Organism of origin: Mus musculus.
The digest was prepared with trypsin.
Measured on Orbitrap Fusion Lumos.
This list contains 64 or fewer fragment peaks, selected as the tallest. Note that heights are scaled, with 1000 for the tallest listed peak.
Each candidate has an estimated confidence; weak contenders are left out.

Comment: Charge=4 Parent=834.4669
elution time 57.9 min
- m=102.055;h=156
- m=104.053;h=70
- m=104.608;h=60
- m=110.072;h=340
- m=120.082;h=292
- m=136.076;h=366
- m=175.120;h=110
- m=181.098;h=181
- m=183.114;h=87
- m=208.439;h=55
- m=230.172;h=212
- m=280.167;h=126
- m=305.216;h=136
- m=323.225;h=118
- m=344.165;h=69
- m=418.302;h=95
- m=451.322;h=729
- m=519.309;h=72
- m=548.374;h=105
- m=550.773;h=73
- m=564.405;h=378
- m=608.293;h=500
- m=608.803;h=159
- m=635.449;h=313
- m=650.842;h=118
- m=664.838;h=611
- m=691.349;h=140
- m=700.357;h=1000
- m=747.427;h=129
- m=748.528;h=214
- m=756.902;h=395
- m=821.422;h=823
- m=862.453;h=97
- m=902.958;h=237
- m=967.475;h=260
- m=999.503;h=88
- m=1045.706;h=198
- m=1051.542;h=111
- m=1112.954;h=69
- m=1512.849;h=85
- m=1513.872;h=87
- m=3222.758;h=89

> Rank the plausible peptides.
(+304.21)-VDIDDHTDLAIEYEVSAVPTVLAIK(+304.21) 99%

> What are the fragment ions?
700.357 is b10++, 821.422 is b12++, 451.322 is y1+, 664.838 is b9++, 608.293 is b8++, 756.902 is b11++, 564.405 is y2+, 136.076 is imm. Y, 110.072 is imm. H, 635.449 is y3+, 967.475 is b14++, 902.958 is b13++, 748.528 is y4+, 1045.706 is y7+, 102.055 is imm. E, 691.349 is b10-H2O++, 305.216 is cleaved tag, 747.427 is b4+, 862.453 is b5+, 999.503 is b6+, 550.773 is b7++, 519.309 is b2+